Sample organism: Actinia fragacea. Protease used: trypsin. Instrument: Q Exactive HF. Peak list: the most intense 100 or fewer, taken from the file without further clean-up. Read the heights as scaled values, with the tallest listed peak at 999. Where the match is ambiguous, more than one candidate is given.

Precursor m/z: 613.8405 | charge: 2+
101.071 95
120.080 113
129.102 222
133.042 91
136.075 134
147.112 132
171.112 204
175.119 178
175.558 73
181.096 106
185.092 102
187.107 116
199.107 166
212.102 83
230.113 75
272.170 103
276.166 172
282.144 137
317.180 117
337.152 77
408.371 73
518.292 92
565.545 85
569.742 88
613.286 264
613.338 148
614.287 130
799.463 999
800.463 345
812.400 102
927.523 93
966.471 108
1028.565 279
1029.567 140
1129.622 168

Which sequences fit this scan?
1. PTTQPAIIETR | high, 99%

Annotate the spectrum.
101.07: Q immonium | 171.11: a2 | 175.12: y1 | 181.10: b2-H2O | 199.11: b2 | 212.10: internal-TQ-H2O | 230.11: internal-TQ | 276.17: y2 | 282.14: b3-H2O | 518.29: y4 | 799.46: y7 | 800.46: y7 M+1 | 927.52: y8 | 1028.57: y9 | 1029.57: y9 M+1 | 1129.62: y10

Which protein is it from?
Secretory carrier-associated membrane protein (LOC116299979, A0A6P8IDT1, Actinia tenebrosa), residues 63 to 73.

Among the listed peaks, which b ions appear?
b2.